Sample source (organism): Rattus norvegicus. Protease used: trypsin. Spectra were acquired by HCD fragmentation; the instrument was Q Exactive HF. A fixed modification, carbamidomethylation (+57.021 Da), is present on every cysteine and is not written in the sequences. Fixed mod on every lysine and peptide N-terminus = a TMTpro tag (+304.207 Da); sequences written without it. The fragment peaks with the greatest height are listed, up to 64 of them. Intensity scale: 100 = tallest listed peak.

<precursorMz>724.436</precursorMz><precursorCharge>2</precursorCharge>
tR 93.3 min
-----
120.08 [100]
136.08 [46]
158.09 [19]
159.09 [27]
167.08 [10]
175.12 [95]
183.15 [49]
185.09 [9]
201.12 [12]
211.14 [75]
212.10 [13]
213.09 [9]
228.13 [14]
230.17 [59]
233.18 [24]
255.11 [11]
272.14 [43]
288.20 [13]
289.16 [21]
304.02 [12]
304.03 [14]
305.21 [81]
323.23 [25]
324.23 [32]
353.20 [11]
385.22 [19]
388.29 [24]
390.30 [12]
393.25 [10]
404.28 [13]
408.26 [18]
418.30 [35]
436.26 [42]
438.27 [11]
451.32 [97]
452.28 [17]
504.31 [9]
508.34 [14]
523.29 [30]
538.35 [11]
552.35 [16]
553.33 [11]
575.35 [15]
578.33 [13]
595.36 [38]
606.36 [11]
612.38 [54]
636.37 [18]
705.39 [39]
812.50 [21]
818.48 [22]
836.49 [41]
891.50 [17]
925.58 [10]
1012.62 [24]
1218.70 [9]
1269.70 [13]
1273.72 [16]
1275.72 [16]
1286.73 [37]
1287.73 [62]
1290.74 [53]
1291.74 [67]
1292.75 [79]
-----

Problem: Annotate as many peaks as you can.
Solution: y1 175.12; y2 289.16; y5 612.38; y7 812.50; y8 925.58; y9 1012.62; b1 436.26; b2 523.29; b3 636.37; b5 836.49; y1-NH3 158.09; y2-NH3 272.14; y3-NH3 385.22; y5-NH3 595.36; b4-H2O 705.39; b5-H2O 818.48; a1 408.26; int. LPL 324.23; int. PLIN 438.27; whole tag 305.21

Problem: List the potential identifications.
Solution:
* MSLSLPLINR, near certain, 99%

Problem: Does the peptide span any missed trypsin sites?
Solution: There are none.

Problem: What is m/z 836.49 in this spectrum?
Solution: Ion: b5. m/z: 836.49. Corresponds to the first 5 residues (MSLSL), charge 1+.

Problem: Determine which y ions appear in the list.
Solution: y1, y2, y5, y7, y8 and y9.